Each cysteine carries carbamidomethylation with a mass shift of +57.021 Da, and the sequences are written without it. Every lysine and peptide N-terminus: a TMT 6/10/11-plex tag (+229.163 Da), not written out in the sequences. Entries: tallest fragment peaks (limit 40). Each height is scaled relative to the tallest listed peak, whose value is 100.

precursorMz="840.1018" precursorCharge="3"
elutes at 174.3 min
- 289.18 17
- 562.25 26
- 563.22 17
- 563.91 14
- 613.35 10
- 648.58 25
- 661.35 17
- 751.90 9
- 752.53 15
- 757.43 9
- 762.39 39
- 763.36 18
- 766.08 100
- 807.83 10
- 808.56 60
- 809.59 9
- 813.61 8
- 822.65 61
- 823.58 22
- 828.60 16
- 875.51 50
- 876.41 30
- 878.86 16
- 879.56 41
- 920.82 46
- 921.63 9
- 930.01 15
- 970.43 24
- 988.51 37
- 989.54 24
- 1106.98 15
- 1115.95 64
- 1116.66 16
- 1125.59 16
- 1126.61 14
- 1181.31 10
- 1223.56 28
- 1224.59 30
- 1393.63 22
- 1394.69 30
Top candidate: VNGLCFTSDGLHLLTVGTDNR (almost certain, 99%)
Mods: only the fixed ones | Molecular formula: C105[13C]4H177N30[15N]O35S | Theoretical neutral mass: 2517.2849 Da | Precursor mass error: -0.5 ppm | Intensity explained: 58% | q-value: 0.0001 | Neutral mass: 2517.284 Da | Order taken from the database: V1-L4, C5-D9, G10-L11, G17-D19, N20-R21
Peak annotations:
b12++ 766.08
b19++ 1115.95
b13++ 822.65
y8+ 875.51
y7+ 762.39
y9+ 988.51
y8+ isotope 876.41
b9+ 1223.56
y5+ 562.25
y12++ 648.58
y9+ isotope 989.54
b11+ 1393.63
y7+ isotope 763.36
y2+ 289.18
y6+ 661.35
b14++ 878.86
y10+ 1125.59
b4+ 613.35
b13-H2O++ 813.61

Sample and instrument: The biological material was derived from Homo sapiens. The sample: run type: fraction series; strain: Jurkat; material: cells; health: T-cell acute lymphoblastic leukemia cell line; time: 4 hours; tmt channels: vehicle (DMSO) x3, ALV1 1 µM, ALV2 1 µM; fraction: 6. Peptides were produced with trypsin as the protease. Acquisition details: instrument Orbitrap Fusion Lumos, fragmentation CID. MS2 resolution: low (0.5 m/z tolerance).